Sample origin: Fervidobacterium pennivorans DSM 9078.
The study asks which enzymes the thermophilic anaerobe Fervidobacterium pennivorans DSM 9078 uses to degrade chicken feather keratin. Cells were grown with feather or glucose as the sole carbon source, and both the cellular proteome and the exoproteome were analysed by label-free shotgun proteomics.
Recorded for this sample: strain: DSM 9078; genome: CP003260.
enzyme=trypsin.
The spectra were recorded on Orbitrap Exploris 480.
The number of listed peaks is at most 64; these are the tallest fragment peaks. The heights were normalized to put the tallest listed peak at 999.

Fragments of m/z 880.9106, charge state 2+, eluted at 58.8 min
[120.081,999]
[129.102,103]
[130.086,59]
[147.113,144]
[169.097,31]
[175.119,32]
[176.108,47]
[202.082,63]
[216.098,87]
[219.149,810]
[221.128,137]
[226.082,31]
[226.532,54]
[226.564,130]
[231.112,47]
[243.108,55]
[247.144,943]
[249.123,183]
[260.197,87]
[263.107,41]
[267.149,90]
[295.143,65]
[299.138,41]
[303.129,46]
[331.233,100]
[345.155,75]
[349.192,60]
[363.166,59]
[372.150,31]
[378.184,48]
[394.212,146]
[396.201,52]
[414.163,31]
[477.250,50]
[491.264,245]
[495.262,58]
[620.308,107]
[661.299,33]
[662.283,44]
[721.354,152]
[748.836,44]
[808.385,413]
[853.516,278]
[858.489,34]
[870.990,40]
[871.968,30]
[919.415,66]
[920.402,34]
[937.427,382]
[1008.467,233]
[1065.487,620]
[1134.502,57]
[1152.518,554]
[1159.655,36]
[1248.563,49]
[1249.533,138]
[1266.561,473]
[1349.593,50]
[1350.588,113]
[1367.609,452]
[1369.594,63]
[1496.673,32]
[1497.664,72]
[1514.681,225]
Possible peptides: {"VFFTNSGAESTEC[Carbamidomethyl]ALK": "99%"}
Molecular formula: C76H117N19O27S | Theoretical neutral mass: 1759.8087 Da | Explained intensity: 87% | Bond coverage: 14 of 15 | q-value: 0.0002 | Protein: Ornithine/acetylornithine aminotransferase (Ferpe_0315, H9UAB3) | Protein's organism: Fervidobacterium pennivorans | Measured neutral mass: 1759.807 Da | Order taken from the database: V1-F2
Peak assignments: 147.113 y1 | 260.197 y2 | 331.233 y3 | 491.264 y4 | 620.308 y5 | 721.354 y6 | 808.385 y7 | 937.427 y8 | 1008.467 y9 | 1065.487 y10 | 1152.518 y11 | 1266.561 y12 | 1367.609 y13 | 1514.681 y14 | 247.144 b2 | 394.212 b3 | 495.262 b4 | 129.102 y1-H2O | 130.086 y1-NH3 | 919.415 y8-H2O | 920.402 y8-NH3 | 1134.502 y11-H2O | 1249.533 y12-NH3 | 1349.593 y13-H2O | 1350.588 y13-NH3 | 1496.673 y14-H2O | 1497.664 y14-NH3 | 748.836 y14-H2O 2+ | 477.250 b4-H2O | 219.149 a2 | 202.082 NS internal | 216.098 TN internal | 221.128 FT-CO internal | 231.112 FT-H2O internal | 249.123 FT internal | 267.149 FF-CO internal | 295.143 FF internal | 303.129 TNS internal | 345.155 FTN-H2O internal | 363.166 FTN internal | 120.081 immonium F